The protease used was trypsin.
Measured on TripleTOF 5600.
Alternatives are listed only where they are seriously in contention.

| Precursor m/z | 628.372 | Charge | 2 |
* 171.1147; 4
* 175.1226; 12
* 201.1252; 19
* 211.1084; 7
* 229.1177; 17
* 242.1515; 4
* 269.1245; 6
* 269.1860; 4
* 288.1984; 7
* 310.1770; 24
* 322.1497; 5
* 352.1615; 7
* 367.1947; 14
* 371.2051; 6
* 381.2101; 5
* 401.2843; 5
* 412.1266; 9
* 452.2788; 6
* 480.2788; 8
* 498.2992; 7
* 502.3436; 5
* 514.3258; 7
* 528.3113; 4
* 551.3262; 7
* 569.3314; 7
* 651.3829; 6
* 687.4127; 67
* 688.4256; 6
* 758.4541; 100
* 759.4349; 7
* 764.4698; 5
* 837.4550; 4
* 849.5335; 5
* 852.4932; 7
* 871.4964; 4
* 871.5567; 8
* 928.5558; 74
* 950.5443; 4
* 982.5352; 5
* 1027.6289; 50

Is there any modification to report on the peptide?
No modifications to list.

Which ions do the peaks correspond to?
288.1984 (y2 +LR); 401.2843 (y3 +L); 502.3436 (y4 +T); 687.4127 (y6 +GQ); 758.4541 (y7 +A); 928.5558 (y9 +GL); 1027.6289 (y10 +V); 514.3258 (y10++); 229.1177 (b2 +EV); 498.2992 (b5 +VGL); 569.3314 (b6 +A); 211.1084 (b2-H2O); 310.1770 (b3-H2O); 367.1947 (b4-H2O); 480.2788 (b5-H2O); 551.3262 (b6-H2O); 837.4550 (b9-H2O); 950.5443 (b10-H2O); 201.1252 (a2); 171.1147 (GL internal); 242.1515 (GLA internal)

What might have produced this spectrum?
EVVGLAGQTLLR, probability 99%

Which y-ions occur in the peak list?
y2, y3, y4, y6, y7, y9 and y10.

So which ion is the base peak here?
The peak at m/z 758.4541 comes from y7, that is, the last 7 residues (AGQTLLR), charge 1+.

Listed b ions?
b2, b5 and b6.

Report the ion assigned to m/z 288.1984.
For m/z 288.1984, the assignment is y2: the last 2 residues (LR), charge 1+.